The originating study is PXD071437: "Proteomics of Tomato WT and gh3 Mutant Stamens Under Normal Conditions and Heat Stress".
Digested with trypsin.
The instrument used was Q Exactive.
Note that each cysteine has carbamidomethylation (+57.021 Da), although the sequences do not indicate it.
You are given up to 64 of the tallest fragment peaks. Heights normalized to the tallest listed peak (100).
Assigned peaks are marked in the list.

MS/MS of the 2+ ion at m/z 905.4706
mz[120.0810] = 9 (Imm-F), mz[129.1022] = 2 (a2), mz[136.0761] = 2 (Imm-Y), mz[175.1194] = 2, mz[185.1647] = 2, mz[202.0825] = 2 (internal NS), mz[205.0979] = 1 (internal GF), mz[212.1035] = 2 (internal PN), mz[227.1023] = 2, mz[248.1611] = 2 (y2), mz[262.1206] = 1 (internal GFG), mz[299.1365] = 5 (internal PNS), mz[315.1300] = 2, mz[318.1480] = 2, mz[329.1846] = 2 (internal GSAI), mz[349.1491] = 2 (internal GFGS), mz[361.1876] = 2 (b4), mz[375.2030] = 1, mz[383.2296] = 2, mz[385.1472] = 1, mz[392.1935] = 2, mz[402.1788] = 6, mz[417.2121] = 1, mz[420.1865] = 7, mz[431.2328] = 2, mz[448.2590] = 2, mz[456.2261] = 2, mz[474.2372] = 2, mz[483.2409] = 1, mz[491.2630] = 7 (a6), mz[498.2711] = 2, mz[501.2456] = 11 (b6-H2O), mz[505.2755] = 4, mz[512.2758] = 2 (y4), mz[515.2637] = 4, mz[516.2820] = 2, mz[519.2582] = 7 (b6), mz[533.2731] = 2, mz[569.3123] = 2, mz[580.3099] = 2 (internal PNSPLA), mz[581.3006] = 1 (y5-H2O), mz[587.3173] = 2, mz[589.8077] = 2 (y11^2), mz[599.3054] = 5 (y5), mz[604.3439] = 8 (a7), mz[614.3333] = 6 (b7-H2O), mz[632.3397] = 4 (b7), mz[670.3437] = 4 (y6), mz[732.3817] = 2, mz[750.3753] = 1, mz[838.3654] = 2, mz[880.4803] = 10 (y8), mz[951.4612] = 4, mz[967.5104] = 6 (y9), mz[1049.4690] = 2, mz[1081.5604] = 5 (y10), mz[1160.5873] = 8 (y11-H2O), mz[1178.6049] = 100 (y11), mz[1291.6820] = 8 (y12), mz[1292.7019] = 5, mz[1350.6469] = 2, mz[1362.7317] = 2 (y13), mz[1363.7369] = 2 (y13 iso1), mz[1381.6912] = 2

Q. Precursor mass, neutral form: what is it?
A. 1808.927 Da, which is the difference m/z − 1.00728 multiplied by 2.

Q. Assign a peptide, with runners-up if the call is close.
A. VGFGSAIPNSPLASTYTK
Confidence in the match: 0.99
Close rivals: none

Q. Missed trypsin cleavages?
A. Zero.

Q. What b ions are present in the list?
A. b4, b6 and b7.